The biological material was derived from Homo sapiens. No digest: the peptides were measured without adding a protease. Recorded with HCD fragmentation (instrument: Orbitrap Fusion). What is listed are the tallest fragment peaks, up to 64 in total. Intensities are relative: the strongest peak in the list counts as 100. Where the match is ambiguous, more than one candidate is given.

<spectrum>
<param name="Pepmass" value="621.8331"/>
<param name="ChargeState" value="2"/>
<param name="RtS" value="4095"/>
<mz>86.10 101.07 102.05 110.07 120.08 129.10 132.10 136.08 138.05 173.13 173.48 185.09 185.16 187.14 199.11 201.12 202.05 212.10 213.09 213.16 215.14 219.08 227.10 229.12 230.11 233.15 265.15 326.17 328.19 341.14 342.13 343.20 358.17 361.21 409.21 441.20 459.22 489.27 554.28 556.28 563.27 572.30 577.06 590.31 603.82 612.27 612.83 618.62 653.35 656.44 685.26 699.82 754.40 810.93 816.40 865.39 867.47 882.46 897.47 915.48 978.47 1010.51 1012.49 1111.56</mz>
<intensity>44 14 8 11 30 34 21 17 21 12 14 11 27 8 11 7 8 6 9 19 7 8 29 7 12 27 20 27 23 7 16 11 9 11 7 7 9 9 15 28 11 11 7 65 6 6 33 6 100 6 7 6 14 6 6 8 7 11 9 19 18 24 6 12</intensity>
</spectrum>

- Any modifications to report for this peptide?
  Negative.

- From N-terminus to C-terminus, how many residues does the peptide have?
  Number of residues: 11.

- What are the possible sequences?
  VLDPEVTQQTI
Certainty: confident

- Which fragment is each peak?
  m/z 653.35: b6
m/z 590.31: y5
m/z 86.10: immonium L/I
m/z 612.83: p-18(2+)
m/z 227.10: internal-PE
m/z 326.17: internal-LDP
m/z 185.16: a2
m/z 233.15: y2
m/z 1010.51: b9
m/z 328.19: b3
m/z 132.10: y1
m/z 213.16: b2
m/z 915.48: y8
m/z 342.13: internal-DPE
m/z 554.28: b5
m/z 754.40: b7
m/z 101.07: immonium Q
m/z 230.11: internal-TQ
m/z 173.13: internal-VT-28
m/z 1111.56: b10
m/z 572.30: y5-18
m/z 361.21: y3
m/z 185.09: internal-DP-28
m/z 343.20: y3-18
m/z 199.11: internal-PE-28
m/z 882.46: b8
m/z 213.09: internal-DP
m/z 358.17: internal-TQQ
m/z 489.27: y4
m/z 459.22: internal-TQQT
m/z 897.47: y8-18
m/z 102.05: immonium E
m/z 229.12: internal-LD
m/z 201.12: internal-VT
m/z 215.14: y2-18
m/z 1012.49: y9-18
m/z 212.10: internal-TQ-18

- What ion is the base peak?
  Peak m/z 653.35 -> b6: the first 6 residues (VLDPEV), charge 1+.

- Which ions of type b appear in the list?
  b2, b3, b5, b6, b7, b8, b9 and b10.

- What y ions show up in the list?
  y1, y2, y3, y4, y5 and y8.

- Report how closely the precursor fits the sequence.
  Compared with the calculated m/z (621.8324), the error amounts to +1.1 ppm.